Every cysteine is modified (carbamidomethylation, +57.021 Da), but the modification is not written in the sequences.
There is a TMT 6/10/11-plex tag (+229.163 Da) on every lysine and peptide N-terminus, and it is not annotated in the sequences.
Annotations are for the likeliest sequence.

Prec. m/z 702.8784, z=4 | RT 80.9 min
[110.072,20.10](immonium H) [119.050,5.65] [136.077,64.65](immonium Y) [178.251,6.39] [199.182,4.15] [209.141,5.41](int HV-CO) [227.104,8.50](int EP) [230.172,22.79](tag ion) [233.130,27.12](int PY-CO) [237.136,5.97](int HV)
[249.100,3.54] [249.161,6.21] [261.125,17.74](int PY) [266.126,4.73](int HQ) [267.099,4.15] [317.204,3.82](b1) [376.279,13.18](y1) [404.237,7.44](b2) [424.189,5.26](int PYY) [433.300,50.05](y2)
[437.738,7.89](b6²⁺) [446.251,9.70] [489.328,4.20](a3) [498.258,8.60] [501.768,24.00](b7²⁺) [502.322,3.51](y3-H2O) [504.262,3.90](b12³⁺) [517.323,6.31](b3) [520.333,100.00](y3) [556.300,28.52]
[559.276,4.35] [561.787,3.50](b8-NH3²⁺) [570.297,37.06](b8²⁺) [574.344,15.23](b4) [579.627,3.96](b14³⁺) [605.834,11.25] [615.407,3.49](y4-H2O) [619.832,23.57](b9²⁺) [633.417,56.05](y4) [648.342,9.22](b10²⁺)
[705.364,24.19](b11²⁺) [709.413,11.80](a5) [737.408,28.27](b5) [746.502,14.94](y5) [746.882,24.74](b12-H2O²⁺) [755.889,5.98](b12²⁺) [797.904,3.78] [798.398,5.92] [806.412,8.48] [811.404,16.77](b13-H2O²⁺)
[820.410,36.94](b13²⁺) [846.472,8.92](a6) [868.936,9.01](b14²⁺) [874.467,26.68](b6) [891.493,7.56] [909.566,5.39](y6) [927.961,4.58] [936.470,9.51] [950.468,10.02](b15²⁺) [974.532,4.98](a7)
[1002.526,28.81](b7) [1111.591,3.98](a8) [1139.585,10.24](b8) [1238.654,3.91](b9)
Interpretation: SSIGYHQHVGNTEPYYILSGK
Chance of being right: 99%
Modifications: only the fixed ones
Explained intensity: 86%
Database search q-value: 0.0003
Precursor neutral mass: 2807.484 Da
Stretches of unproven order: none

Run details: Taxon: Desulfitobacterium hafniense DCB-2. Sample details: strain: DCB-2; material: cells; extract: OFF-Gel peptide fraction; fraction: 09. Enzymatic digestion was performed using trypsin. The spectra come from Orbitrap Fusion Lumos, and fragmentation was by HCD.